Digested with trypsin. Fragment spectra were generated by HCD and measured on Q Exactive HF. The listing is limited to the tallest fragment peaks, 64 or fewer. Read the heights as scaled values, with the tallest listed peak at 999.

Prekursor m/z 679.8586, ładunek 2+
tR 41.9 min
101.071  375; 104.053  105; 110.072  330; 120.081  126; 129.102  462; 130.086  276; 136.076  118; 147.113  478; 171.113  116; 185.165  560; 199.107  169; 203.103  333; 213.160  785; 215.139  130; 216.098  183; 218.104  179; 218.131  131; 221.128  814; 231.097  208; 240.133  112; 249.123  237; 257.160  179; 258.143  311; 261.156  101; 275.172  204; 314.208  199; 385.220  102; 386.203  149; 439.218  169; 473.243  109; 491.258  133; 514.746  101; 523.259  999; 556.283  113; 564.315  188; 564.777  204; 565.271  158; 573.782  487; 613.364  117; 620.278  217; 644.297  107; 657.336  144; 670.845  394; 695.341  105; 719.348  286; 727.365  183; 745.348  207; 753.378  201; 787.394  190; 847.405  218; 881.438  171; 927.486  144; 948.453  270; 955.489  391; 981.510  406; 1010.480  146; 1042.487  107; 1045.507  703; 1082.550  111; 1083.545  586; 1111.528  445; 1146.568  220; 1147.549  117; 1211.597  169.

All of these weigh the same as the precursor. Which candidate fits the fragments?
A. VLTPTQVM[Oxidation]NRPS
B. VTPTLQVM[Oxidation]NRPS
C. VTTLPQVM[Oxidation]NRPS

A
Match counts for b and y ions: 12 for A, 5 for B and 5 for C.

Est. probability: 0.99
Peaks accounted for:
m/z 101.071: imm Q
m/z 104.053: imm M
m/z 185.165: a2
m/z 203.103: y2
m/z 213.160: b2
m/z 314.208: b3
m/z 473.243: y4
m/z 491.258: y9-64^2+
m/z 514.746: y9-17^2+
m/z 523.259: y9^2+
m/z 556.283: y5-64
m/z 564.777: y10-18^2+
m/z 565.271: y10-17^2+
m/z 573.782: y10^2+
m/z 620.278: y5
m/z 670.845: p-18^2+
m/z 719.348: y6
m/z 847.405: y7
m/z 948.453: y8
m/z 981.510: y9-64
m/z 1045.507: y9
m/z 1082.550: y10-64
m/z 1146.568: y10